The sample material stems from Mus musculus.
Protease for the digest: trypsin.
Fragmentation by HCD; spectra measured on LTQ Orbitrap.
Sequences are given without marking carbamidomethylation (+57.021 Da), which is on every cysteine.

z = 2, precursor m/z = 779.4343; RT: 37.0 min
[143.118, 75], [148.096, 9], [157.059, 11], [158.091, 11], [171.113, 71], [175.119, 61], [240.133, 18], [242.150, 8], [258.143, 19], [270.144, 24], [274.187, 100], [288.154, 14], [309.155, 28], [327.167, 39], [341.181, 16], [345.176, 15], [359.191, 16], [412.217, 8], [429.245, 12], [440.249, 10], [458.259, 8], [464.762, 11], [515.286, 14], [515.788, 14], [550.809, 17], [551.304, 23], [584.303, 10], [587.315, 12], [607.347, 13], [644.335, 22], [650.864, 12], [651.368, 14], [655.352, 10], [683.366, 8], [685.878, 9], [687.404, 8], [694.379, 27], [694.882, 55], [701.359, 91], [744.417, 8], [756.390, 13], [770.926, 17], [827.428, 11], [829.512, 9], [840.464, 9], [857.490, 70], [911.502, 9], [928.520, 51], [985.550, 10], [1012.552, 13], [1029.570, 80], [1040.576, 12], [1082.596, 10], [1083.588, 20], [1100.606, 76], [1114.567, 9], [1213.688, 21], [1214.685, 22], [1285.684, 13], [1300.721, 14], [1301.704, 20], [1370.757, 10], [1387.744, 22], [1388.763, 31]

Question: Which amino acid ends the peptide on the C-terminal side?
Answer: That is arginine (R).

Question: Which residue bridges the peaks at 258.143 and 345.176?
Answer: A residue mass of 87.032, that of serine (S), matches the observed gap of 87.033.

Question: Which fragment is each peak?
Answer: {"274.19": "y2", "701.36": "y7", "1029.57": "y10", "1100.61": "y11", "143.12": "a2", "171.11": "b2", "857.49": "y8", "175.12": "y1", "928.52": "y9", "327.17": "b4-H2O", "694.38": "y14 2+", "270.14": "SSL-H2O internal", "1387.74": "y14", "644.34": "y6", "1214.69": "y12 iso1", "1213.69": "y12", "1083.59": "y11-NH3", "258.14": "b3", "240.13": "b3-H2O", "550.81": "y11 2+", "770.93": "prec-NH3 2+", "359.19": "SSLA internal", "345.18": "b4", "515.79": "y10 2+ iso1", "515.29": "y10 2+", "1300.72": "y13", "288.15": "SSL internal", "651.37": "y13 2+ iso1", "607.35": "y12 2+", "650.86": "y13 2+", "429.25": "y8 2+", "587.32": "y5", "464.76": "y9 2+", "158.09": "y1-NH3", "1082.60": "y11-H2O", "440.25": "b5-H2O", "911.50": "y9-NH3", "840.46": "y8-NH3", "683.37": "b8-H2O", "458.26": "b5"}

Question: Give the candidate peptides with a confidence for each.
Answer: AVSSLATAK(+28.03)GGPSEVR (good)